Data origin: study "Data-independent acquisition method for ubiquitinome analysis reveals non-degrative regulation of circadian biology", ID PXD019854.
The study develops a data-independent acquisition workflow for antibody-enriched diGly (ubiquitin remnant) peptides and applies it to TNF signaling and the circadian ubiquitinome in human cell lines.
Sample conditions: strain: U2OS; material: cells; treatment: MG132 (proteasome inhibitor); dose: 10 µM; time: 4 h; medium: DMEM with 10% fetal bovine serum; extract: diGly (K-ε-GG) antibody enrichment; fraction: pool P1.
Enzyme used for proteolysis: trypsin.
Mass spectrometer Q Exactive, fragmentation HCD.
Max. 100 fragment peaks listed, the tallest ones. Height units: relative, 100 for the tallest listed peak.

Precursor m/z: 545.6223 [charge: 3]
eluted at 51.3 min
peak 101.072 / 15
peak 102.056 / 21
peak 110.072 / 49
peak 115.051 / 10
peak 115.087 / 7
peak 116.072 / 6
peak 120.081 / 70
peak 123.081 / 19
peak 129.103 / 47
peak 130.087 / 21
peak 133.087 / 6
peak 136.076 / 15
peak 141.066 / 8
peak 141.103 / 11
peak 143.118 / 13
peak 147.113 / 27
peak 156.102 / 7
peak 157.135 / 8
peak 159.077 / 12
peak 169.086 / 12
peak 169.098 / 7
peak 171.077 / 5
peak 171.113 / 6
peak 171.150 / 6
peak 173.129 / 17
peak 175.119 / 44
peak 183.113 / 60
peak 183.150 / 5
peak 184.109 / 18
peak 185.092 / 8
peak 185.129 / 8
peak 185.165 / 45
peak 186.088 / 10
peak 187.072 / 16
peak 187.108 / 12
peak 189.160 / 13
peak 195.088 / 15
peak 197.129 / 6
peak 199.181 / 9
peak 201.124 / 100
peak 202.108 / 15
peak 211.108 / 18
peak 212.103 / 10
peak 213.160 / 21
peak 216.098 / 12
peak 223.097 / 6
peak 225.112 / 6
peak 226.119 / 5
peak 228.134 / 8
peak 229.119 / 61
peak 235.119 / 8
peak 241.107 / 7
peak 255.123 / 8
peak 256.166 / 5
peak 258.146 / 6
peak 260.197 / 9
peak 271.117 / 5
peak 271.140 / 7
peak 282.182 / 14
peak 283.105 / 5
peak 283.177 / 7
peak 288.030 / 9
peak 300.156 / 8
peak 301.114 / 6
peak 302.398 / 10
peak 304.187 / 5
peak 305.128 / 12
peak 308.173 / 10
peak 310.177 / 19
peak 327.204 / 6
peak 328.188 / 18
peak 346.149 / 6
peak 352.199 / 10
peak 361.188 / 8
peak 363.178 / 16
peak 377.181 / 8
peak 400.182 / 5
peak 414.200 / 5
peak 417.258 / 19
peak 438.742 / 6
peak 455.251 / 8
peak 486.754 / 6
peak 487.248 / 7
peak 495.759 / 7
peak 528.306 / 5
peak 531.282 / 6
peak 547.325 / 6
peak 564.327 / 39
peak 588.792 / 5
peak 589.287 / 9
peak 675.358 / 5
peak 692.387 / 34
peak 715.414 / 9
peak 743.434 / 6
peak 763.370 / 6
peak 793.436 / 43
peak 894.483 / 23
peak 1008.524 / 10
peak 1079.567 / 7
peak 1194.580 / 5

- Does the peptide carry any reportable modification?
  Yes, the following: a diglycine remnant of ubiquitin on K12.

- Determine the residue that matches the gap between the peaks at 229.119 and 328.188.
  The spacing comes out at 99.069. That corresponds to valine (V), residue mass 99.068.

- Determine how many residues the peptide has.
  The peptide has 13 residues.

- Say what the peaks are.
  [(175.119, "y1 +R"), (417.258, "y2 +K[GG]"), (564.327, "y3 +F"), (692.387, "y4 +Q"), (793.436, "y5 +T"), (894.483, "y6 +T"), (1008.524, "y7 +N"), (1079.567, "y8 +A"), (1194.580, "y9 +D"), (229.119, "b2 +EV"), (328.188, "b3 +V"), (675.358, "y4-NH3"), (438.742, "y6-H2O^2+"), (495.759, "y7-H2O^2+"), (531.282, "y8-H2O^2+"), (588.792, "y9-H2O^2+"), (589.287, "y9-NH3^2+"), (211.108, "b2-H2O"), (310.177, "b3-H2O"), (102.056, "a1"), (201.124, "a2"), (300.156, "internal LDA"), (301.114, "internal DAN"), (377.181, "internal TQF"), (414.200, "internal LDAN"), (101.072, "immonium Q"), (120.081, "immonium F")]

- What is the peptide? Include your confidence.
  EVVLDANTTQFK[GG]R
Estimated confidence: high
Not ruled out: none close